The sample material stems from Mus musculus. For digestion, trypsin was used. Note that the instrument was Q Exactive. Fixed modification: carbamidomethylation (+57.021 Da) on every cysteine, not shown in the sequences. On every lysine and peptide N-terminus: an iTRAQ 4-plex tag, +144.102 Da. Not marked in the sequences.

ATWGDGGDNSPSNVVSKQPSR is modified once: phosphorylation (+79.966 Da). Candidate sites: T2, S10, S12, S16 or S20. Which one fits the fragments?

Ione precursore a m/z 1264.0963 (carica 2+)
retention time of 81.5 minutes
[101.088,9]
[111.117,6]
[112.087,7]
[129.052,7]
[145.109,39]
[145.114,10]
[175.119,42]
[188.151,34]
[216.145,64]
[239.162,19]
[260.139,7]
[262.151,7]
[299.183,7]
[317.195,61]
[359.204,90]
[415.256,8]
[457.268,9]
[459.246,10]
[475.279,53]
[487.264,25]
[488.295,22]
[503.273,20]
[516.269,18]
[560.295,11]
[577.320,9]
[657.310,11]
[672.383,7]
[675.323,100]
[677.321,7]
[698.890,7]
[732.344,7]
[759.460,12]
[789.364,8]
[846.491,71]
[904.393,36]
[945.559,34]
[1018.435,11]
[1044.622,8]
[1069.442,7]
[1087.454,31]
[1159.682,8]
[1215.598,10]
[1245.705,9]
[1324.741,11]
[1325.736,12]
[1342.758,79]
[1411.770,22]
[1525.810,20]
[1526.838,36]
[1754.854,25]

Agreement with y10 at 1245.705 and y11 at 1342.758 is found for S10 but not for S12. y6 at 846.491, y7 at 945.559 and y11 at 1342.758 can be matched with the modification on S10, but not with it on S16. The observation of b2 at 317.195, b5 at 675.323 and b8 at 904.393 is consistent with S10 and inconsistent with T2. The modification is placed on S10, which gives ATWGDGGDNS[Phospho]PSNVVSKQPSR.

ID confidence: 0.99
Interpreted peaks: 175.119 is y1, 262.151 is y2, 359.204 is y3, 487.264 is y4, 759.460 is y5, 846.491 is y6, 945.559 is y7, 1044.622 is y8, 1245.705 is y10, 1342.758 is y11, 216.145 is b1, 317.195 is b2, 503.273 is b3, 560.295 is b4, 675.323 is b5, 732.344 is b6, 789.364 is b7, 904.393 is b8, 1018.435 is b9, 1324.741 is y11-H2O, 1325.736 is y11-NH3, 1411.770 is y12-H3PO4, 1525.810 is y13-H3PO4, 299.183 is b2-H2O, 657.310 is b5-H2O, 1087.454 is b10-H3PO4, 188.151 is a1, 475.279 is a3, 488.295 is int. SKQ, 112.087 is imm R-NH3, 145.109 is whole tag